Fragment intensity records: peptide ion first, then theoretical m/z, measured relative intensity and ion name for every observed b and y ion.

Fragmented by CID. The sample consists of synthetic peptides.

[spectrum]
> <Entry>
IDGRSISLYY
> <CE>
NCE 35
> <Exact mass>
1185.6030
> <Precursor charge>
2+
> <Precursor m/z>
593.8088
ProductMz | abundance [%] | Ion
182.081 | 12 | y1
229.118 | 3 | b2
265.140 | 1 | b5 2+
286.140 | 1 | b3
345.145 | 67 | y2
365.198 | 2 | b7 2+
421.740 | 4 | b8 2+
442.241 | 4 | b4
451.243 | 1 | y7 2+
458.229 | 5 | y3
503.272 | 72 | b9 2+
529.273 | 4 | b5
537.267 | 1 | y9 2+
545.261 | 10 | y4
642.357 | 28 | b6
658.345 | 1 | y5
729.389 | 19 | b7
745.377 | 1 | y6
842.473 | 100 | b8
901.478 | 1 | y7
958.499 | 9 | y8
1005.536 | 65 | b9
1073.526 | 3 | y9

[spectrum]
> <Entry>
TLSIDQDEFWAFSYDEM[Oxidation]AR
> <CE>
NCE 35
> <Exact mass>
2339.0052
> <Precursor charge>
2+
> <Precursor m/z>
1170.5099
ProductMz | abundance [%] | Ion
393.191 | 2 | y3
415.255 | 1 | b4
522.234 | 8 | y4
530.282 | 3 | b5
553.235 | 1 | y9 2+
637.261 | 16 | y5
658.341 | 1 | b6
773.368 | 4 | b7
800.324 | 20 | y6
841.843 | 1 | y13 2+
887.356 | 93 | y7
902.410 | 4 | b8
905.872 | 1 | y14 2+
963.386 | 1 | y15 2+
1019.928 | 5 | y16 2+
1034.425 | 94 | y8
1049.479 | 7 | b9
1063.444 | 19 | y17 2+
1105.462 | 100 | y9
1235.558 | 12 | b10
1291.541 | 70 | y10
1306.595 | 12 | b11
1438.610 | 32 | y11
1453.663 | 15 | b12
1540.695 | 2 | b13
1567.652 | 13 | y12
1682.679 | 15 | y13
1703.759 | 2 | b14
1810.738 | 9 | y14
1818.786 | 3 | b15
1925.765 | 11 | y15
1947.828 | 1 | b16

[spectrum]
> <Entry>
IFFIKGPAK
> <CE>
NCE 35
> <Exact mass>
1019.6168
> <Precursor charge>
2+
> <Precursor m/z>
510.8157
ProductMz | abundance [%] | Ion
147.113 | 1 | y1
218.150 | 1 | y2
250.663 | 1 | y5 2+
261.160 | 27 | b2
307.205 | 1 | y6 2+
315.203 | 2 | y3
372.224 | 26 | y4
380.739 | 35 | y7 2+
408.228 | 19 | b3
437.763 | 1 | b8 2+
454.274 | 35 | y8 2+
500.319 | 18 | y5
521.312 | 5 | b4
613.403 | 22 | y6
649.407 | 2 | b5
706.429 | 1 | b6
760.472 | 100 | y7
803.481 | 1 | b7
874.519 | 8 | b8
907.540 | 7 | y8

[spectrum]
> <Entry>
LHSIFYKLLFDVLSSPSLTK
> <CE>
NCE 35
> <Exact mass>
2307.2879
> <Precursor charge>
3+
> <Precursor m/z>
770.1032
ProductMz | abundance [%] | Ion
226.137 | 2 | b4 2+
248.160 | 2 | y2
251.150 | 19 | b2
273.168 | 1 | y5 2+
338.182 | 9 | b3
360.200 | 5 | y7 2+
361.245 | 6 | y3
381.203 | 7 | b6 2+
445.250 | 6 | b7 2+
448.277 | 3 | y4
451.266 | 14 | b4
466.277 | 6 | y9 2+
501.792 | 14 | b8 2+
545.329 | 29 | y5
558.334 | 23 | b9 2+
597.324 | 22 | y11 2+
598.335 | 20 | b5
631.868 | 23 | b10 2+
632.361 | 81 | y6
689.382 | 42 | b11 2+
710.408 | 13 | y13 2+
719.393 | 100 | y7
738.916 | 64 | b12 2+
761.398 | 86 | b6
774.456 | 1 | y14 2+
795.458 | 62 | b13 2+
832.477 | 62 | y8
838.974 | 62 | b14 2+
855.987 | 13 | y15 2+
882.490 | 21 | b15 2+
889.493 | 8 | b7
929.522 | 30 | y16 2+
931.017 | 21 | b16 2+
931.546 | 26 | y9
974.533 | 11 | b17 2+
986.064 | 21 | y17 2+
1002.577 | 8 | b8
1031.075 | 79 | b18 2+
1046.573 | 22 | y10
1098.109 | 7 | y19 2+
1115.661 | 11 | b9
1193.641 | 19 | y11
1262.730 | 7 | b10
1306.725 | 4 | y12
1377.757 | 2 | b11
1419.809 | 2 | y13

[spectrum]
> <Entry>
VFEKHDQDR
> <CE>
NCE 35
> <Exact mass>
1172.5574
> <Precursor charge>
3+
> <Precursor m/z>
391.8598
ProductMz | abundance [%] | Ion
145.577 | 1 | y2 2+
175.119 | 19 | y1
247.144 | 10 | b2
267.119 | 2 | y4 2+
290.146 | 3 | y2
321.174 | 17 | b5 2+
335.649 | 19 | y5 2+
376.187 | 38 | b3
378.687 | 20 | b6 2+
399.696 | 4 | y6 2+
418.204 | 9 | y3
442.717 | 3 | b7 2+
464.218 | 74 | y7 2+
500.230 | 16 | b8 2+
504.282 | 5 | b4
533.231 | 8 | y4
537.752 | 100 | y8 2+
641.341 | 1 | b5
670.290 | 8 | y5
756.367 | 1 | b6
798.385 | 1 | y6

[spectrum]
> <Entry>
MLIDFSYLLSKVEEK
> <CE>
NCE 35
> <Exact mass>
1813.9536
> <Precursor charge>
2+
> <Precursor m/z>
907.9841
ProductMz | abundance [%] | Ion
276.155 | 8 | y2
358.216 | 4 | b3
405.198 | 9 | y3
416.742 | 1 | y7 2+
473.243 | 16 | b4
473.284 | 16 | y8 2+
504.266 | 22 | y4
598.332 | 5 | y10 2+
620.311 | 6 | b5
632.361 | 20 | y5
656.354 | 2 | b11 2+
671.866 | 17 | y11 2+
707.343 | 6 | b6
719.393 | 73 | y6
729.380 | 36 | y12 2+
770.410 | 3 | b13 2+
785.922 | 100 | y13 2+
832.477 | 57 | y7
842.464 | 27 | y14 2+
870.407 | 18 | b7
945.562 | 47 | y8
983.491 | 22 | b8
1096.575 | 11 | b9
1108.625 | 50 | y9
1183.607 | 9 | b10
1195.657 | 66 | y10
1311.702 | 8 | b11
1342.725 | 45 | y11
1410.770 | 20 | b12
1457.752 | 35 | y12
1539.813 | 29 | b13
1570.836 | 17 | y13
1668.855 | 11 | b14
1683.920 | 1 | y14

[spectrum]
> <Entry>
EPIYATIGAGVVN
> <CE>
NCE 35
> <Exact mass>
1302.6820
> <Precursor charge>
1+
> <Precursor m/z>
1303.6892
ProductMz | abundance [%] | Ion
516.278 | 2 | y6
574.287 | 2 | b5
629.362 | 5 | y7
675.335 | 3 | b6
730.409 | 6 | y8
788.419 | 28 | b7
801.446 | 4 | y9
845.440 | 7 | b8
916.477 | 29 | b9
964.510 | 5 | y10
973.499 | 24 | b10
1072.567 | 100 | b11
1171.636 | 81 | b12
1174.647 | 1 | y12

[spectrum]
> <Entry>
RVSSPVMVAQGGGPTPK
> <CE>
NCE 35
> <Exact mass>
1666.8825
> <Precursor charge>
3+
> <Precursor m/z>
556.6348
ProductMz | abundance [%] | Ion
172.108 | 1 | b3 2+
173.110 | 1 | y3 2+
244.166 | 31 | y2
250.147 | 1 | y5 2+
256.177 | 1 | b2
264.150 | 1 | b5 2+
307.169 | 1 | y7 2+
313.685 | 2 | b6 2+
343.209 | 2 | b3
345.213 | 3 | y3
371.198 | 9 | y8 2+
379.205 | 18 | b7 2+
406.717 | 11 | y9 2+
428.739 | 99 | b8 2+
442.266 | 13 | y4
456.251 | 16 | y10 2+
464.258 | 100 | b9 2+
499.287 | 18 | y5
521.771 | 13 | y11 2+
527.294 | 4 | b5
528.287 | 39 | b10 2+
556.309 | 1 | y6
571.305 | 1 | y12 2+
585.308 | 18 | b12 2+
613.330 | 73 | y7
626.362 | 19 | b6
662.346 | 2 | b14 2+
663.348 | 3 | y14 2+
712.869 | 86 | b15 2+
741.389 | 54 | y8
756.398 | 2 | y16 2+
757.403 | 29 | b7
761.396 | 4 | b16 2+
812.426 | 19 | y9
856.471 | 20 | b8
911.495 | 5 | y10
927.508 | 7 | b9
1042.535 | 1 | y11
1055.567 | 1 | b10
1169.609 | 1 | b12

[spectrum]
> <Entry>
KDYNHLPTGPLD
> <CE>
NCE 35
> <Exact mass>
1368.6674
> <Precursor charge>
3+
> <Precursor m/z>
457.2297
ProductMz | abundance [%] | Ion
134.045 | 3 | y1
204.100 | 1 | b3 2+
244.129 | 1 | b2
247.129 | 1 | y2
261.121 | 1 | b4 2+
329.651 | 1 | b5 2+
344.182 | 1 | y3
386.193 | 1 | b6 2+
401.203 | 1 | y4
407.193 | 1 | b3
425.227 | 1 | y8 2+
434.719 | 1 | b7 2+
482.248 | 1 | y9 2+
485.243 | 1 | b8 2+
502.251 | 1 | y5
513.754 | 2 | b9 2+
562.280 | 3 | b10 2+
599.304 | 1 | y6
618.822 | 100 | b11 2+
621.293 | 1 | y11 2+
658.294 | 1 | b5
712.388 | 1 | y7
771.378 | 1 | b6
969.479 | 1 | b8
1026.500 | 1 | b9

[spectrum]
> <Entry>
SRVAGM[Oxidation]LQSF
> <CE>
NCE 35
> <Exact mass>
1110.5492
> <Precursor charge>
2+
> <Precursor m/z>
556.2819
ProductMz | abundance [%] | Ion
166.086 | 8 | y1
236.137 | 1 | b5 2+
244.140 | 6 | b2
253.118 | 55 | y2
309.655 | 1 | b6 2+
343.209 | 7 | b3
366.197 | 7 | b7 2+
381.177 | 10 | y3
414.246 | 20 | b4
430.226 | 25 | b8 2+
471.267 | 3 | b5
473.742 | 89 | b9 2+
494.261 | 12 | y4
618.303 | 29 | b6
641.296 | 1 | y5
698.318 | 11 | y6
731.387 | 32 | b7
769.355 | 5 | y7
859.445 | 100 | b8
868.423 | 7 | y8
946.477 | 12 | b9
1024.524 | 1 | y9